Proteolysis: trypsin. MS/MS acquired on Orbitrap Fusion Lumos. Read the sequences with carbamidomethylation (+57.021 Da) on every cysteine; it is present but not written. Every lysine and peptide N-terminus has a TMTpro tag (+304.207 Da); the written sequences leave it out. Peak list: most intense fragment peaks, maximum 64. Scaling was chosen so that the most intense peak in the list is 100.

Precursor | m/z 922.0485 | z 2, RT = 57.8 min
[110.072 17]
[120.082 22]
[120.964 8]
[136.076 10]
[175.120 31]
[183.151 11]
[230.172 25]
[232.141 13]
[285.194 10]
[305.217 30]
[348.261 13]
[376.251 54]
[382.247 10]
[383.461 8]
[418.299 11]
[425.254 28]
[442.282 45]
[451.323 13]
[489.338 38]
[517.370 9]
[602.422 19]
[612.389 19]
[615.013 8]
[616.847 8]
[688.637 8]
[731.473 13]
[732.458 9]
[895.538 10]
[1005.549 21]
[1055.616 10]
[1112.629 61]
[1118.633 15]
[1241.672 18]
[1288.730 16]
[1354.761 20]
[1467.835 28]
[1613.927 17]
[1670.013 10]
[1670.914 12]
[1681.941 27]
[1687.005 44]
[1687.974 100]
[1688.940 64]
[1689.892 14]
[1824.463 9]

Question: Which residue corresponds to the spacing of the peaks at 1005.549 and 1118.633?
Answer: Measured gap 113.084 versus residue mass 113.084: a match to leucine or isoleucine (L/I).

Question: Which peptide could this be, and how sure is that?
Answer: ALLEGCGLLGLPLGR
Posterior probability: 0.99
Other candidates: -

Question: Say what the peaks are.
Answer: 175.120: y1; 232.141: y2; 305.217: cleaved tag; 348.261: a1; 376.251: b1; 425.254: y4-NH3; 442.282: y4; 489.338: b2; 602.422: b3; 612.389: y6; 731.473: b4; 1005.549: b7; 1055.616: y10; 1112.629: y11; 1118.633: b8; 1241.672: y12; 1288.730: b10; 1354.761: y13; 1467.835: y14

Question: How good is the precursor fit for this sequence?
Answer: Using the theoretical m/z of 922.0434, one obtains an error of +5.6 ppm.

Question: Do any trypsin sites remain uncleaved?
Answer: It has none.

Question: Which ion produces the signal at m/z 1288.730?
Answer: The signal at m/z 1288.730 corresponds to b10, namely the first 10 residues (ALLEGCGLLG), charge 1+.